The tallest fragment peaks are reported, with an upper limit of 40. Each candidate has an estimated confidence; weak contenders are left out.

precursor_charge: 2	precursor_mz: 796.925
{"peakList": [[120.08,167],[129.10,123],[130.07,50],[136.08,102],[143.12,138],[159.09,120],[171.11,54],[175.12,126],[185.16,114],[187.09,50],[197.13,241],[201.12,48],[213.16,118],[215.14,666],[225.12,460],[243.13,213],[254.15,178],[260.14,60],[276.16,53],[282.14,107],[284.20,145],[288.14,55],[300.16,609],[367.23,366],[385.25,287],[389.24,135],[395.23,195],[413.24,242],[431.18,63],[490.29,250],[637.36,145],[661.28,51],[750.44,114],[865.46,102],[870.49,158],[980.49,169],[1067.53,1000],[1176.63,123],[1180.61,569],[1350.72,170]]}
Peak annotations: imm. F = 120.08, y1-H2O = 129.10, LG-CO internal = 143.12, LG internal = 171.11, IS internal = 201.12, a2 = 215.14, b2-H2O = 225.12, b2 = 243.13, y2 = 276.16, b3-H2O = 282.14, LGL internal = 284.20, b3 = 300.16, a4 = 385.25, y3 = 389.24, b4-H2O = 395.23, b4 = 413.24, ISDD internal = 431.18, y4 = 490.29, y5 = 637.36, y6 = 750.44, y7 = 865.46, y8 = 980.49, y9 = 1067.53, y10 = 1180.61, y12 = 1350.72
Putative IDs:
  ELGLISDDLFTLEK (confidence 99%)
Mods: none | Formula: C72H117N15O25 | Calculated monoisotopic mass: 1591.8345 Da | Source protein: NADPH-glutathione reductase (Pden_3669, A1B892) | Protein's organism: Paracoccus denitrificans | Neutral mass: 1591.835 Da | Stretches of unproven order: E1-L2, E13-K14

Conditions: Material from Paracoccus denitrificans PD1222 was analysed. Recorded for this sample: strain: PD1222; material: cells; time: mid-exponential phase; extract: SDS lysate, tryptic peptides (SP3). The digestion used trypsin. MS instrument: Q Exactive.